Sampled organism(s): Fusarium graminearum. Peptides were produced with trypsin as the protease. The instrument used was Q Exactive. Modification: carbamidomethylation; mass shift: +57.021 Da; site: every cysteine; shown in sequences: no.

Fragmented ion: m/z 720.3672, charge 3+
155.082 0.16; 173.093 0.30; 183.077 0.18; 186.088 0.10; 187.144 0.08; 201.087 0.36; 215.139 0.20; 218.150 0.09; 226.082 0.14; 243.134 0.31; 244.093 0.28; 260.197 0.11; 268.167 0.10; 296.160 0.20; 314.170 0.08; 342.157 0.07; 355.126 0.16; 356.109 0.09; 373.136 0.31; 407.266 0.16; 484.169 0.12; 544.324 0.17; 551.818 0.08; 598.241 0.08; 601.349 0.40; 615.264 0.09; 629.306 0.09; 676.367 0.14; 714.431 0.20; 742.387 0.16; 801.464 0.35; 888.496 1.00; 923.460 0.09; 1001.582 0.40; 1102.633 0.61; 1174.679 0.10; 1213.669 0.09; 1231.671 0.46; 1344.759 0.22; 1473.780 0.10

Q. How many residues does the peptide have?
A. Length: 19 residues.

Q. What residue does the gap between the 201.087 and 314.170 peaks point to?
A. The residue matching the gap of 113.083 is leucine or isoleucine (L/I), residue mass 113.084.

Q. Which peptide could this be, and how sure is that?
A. EALENEELETLSSLGHFLK - 0.99

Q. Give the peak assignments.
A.
a2+	173.09
b2-H2O+	183.08
int(TL-CO)	187.14
b2+	201.09
int(TL)	215.14
int(EN-H2O)	226.08
int(LE)	243.13
int(EN)	244.09
y2+	260.20
b3-H2O+	296.16
b3+	314.17
int(GHF)	342.16
int(ENE-H2O)	355.13
int(ENE)	373.14
y3+	407.27
y4+	544.32
y10++	551.82
y5+	601.35
y6+	714.43
y7+	801.46
y8+	888.50
y16++	923.46
y9+	1001.58
y10+	1102.63
y11-H2O+	1213.67
y11+	1231.67
y12+	1344.76

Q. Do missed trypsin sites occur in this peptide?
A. There are none.

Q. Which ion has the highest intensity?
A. The ion y8+ accounts for m/z 888.496: the last 8 residues (SSLGHFLK), charge 1+.

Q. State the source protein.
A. HPt domain-containing protein (FUG_LOCUS72853, A0A2H3GKD2, Gibberella zeae), residues 60 to 78.

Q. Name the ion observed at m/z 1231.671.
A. At m/z 1231.671: y11+, corresponding to the last 11 residues (ETLSSLGHFLK), charge 1+.